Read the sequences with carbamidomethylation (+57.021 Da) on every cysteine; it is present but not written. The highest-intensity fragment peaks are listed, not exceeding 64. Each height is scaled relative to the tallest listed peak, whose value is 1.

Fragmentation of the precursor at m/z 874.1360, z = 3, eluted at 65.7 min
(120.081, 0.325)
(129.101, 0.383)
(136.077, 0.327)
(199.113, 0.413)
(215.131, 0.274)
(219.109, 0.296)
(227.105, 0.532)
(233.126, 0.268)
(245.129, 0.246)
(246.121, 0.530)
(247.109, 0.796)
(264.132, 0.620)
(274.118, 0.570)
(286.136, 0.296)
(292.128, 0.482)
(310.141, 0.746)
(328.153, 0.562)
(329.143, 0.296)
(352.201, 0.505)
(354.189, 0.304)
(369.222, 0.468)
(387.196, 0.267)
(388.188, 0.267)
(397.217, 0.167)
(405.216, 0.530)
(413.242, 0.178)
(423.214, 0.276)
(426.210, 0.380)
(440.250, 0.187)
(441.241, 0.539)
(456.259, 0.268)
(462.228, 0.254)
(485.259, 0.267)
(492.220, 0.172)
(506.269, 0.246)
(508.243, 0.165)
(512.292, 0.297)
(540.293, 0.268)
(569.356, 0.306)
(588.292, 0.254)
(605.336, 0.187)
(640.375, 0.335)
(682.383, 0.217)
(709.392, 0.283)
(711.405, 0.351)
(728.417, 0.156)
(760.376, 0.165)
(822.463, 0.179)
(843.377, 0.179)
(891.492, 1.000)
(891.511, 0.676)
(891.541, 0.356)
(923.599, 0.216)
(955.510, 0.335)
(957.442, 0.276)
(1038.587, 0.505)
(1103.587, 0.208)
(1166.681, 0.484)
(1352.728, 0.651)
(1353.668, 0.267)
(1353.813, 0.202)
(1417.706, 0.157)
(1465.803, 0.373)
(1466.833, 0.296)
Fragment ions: 120.08 [immonium F], 136.08 [immonium Y], 264.13 [a2], 274.12 [b2-H2O], 292.13 [b2], 352.20 [y3-NH3], 369.22 [y3], 387.20 [b3-H2O], 388.19 [b3-NH3], 405.22 [b3], 456.26 [y4], 640.38 [y6], 711.41 [y7], 760.38 [b6-H2O], 955.51 [y9], 1352.73 [y13-CH4SO], 1465.80 [y14-CH4SO]
Putative IDs:
1. QYLFPETLVIGEKFPM(ox)AAISPPR (very likely, 90%)
Modified residues: oxidation on M16; Precursor mass error: +3.5 ppm; Backbone bonds with an ion: 7 of 22; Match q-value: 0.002; From protein: Alpha-1,6-mannosyl-glycoprotein 2-beta-N-acetylglucosaminyltransferase (Mgat2, Q921V5); Location: 399-421; Order not fixed by the main ion series: Q1-Y2, F4-F14, P15-M16, A18-I19, P21-R23

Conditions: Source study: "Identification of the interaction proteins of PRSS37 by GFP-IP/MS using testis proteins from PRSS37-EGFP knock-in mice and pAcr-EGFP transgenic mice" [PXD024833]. Biological source: Mus musculus. Recorded for this sample: material: testis; genotype: PRSS37-EGFP knock-in heterozygous; extract: anti-GFP immunoprecipitation. The proteins underwent trypsin digestion. Instrument of acquisition: TripleTOF 5600.